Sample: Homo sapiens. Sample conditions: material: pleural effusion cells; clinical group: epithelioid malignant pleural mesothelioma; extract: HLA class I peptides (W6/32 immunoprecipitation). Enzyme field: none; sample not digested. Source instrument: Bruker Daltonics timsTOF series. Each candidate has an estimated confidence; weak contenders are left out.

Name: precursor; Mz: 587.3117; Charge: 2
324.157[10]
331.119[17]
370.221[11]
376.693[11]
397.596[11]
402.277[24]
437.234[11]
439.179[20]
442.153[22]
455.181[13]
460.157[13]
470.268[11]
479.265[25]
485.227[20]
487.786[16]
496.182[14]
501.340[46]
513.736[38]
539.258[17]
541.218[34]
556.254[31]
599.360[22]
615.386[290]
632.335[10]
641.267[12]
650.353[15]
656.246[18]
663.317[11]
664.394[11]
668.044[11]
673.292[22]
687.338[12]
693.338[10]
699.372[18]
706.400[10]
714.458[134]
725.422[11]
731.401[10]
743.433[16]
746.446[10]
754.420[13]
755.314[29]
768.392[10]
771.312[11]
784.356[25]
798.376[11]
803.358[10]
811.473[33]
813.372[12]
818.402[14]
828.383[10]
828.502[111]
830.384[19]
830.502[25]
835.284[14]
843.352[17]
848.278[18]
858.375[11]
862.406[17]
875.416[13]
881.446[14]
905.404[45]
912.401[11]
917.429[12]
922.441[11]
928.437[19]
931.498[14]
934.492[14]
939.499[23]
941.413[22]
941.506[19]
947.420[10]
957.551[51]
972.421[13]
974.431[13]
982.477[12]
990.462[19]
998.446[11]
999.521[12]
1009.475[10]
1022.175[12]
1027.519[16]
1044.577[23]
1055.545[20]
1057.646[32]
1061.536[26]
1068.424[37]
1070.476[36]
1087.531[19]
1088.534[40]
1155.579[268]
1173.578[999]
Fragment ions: y3 +VKR at 402.28 | y4 +V at 501.34 | y5 +N at 615.39 | y6 +V at 714.46 | y7 +N at 828.50 | y8 +E at 957.55 | y8²⁺ at 479.27 | y9 +S at 1044.58 | b4 at 460.16 | b6 +VN at 673.29 | b9 +VVK at 999.52 | y7-NH3 at 811.47 | y8-H2O at 939.50 | y8-H2O²⁺ at 470.27 | y9-NH3 at 1027.52 | b4-H2O at 442.15 | b5-H2O at 541.22 | b6-NH3 at 656.25 | b7-NH3 at 755.31 | b9-NH3 at 982.48 | int(SEN) at 331.12
Match: ESENVNVVKR (0.99)
Elemental formula: C48H84N16O18
Calculated mass: 1172.6149 Da
Error: -5.2 ppm
Bond coverage: 8 of 9
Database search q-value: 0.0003
Species: Homo sapiens
Order taken from the database: V8-K9